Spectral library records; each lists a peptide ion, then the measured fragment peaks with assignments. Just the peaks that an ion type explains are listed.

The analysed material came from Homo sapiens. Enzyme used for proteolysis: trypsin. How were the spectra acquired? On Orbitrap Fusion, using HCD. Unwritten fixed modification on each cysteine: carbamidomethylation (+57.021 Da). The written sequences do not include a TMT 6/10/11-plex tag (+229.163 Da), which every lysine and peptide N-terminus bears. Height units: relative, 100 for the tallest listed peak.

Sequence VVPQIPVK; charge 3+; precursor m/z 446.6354
Mz:169.133 | height:18.00 | label:VP-CO internal
Mz:197.129 | height:5.08 | label:VP internal
Mz:226.117 | height:9.65 | label:PQ internal
Mz:230.170 | height:35.26 | label:intact tag
Mz:286.701 | height:16.08 | label:y3++
Mz:301.242 | height:9.31 | label:a1
Mz:329.238 | height:33.10 | label:b1
Mz:376.275 | height:63.90 | label:y1
Mz:400.314 | height:4.84 | label:a2
Mz:428.306 | height:100.00 | label:b2
Mz:475.343 | height:34.03 | label:y2
Mz:525.358 | height:4.93 | label:b3
Mz:572.395 | height:71.66 | label:y3
Mz:625.421 | height:15.19 | label:a4
Mz:653.416 | height:46.91 | label:b4
Mz:738.505 | height:2.89 | label:a5
Mz:766.503 | height:2.48 | label:b5
Est. probability: 0.99

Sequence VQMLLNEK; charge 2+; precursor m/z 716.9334
Mz:230.170 | height:100.00 | label:intact tag
Mz:301.243 | height:27.84 | label:a1
Mz:329.238 | height:30.71 | label:b1
Mz:357.177 | height:13.26 | label:LNE internal
Mz:376.274 | height:28.95 | label:y1
Mz:457.296 | height:36.21 | label:b2
Mz:505.319 | height:11.70 | label:y2
Mz:560.333 | height:9.25 | label:a3
Mz:588.335 | height:25.29 | label:b3
Mz:619.361 | height:20.29 | label:y3
Mz:701.422 | height:25.41 | label:b4
Mz:732.444 | height:18.59 | label:y4
Mz:814.505 | height:15.44 | label:b5
Mz:845.522 | height:9.64 | label:y5
Mz:928.539 | height:9.88 | label:b6
Mz:976.555 | height:8.75 | label:y6
Mz:1104.623 | height:13.18 | label:y7
Est. probability: 0.99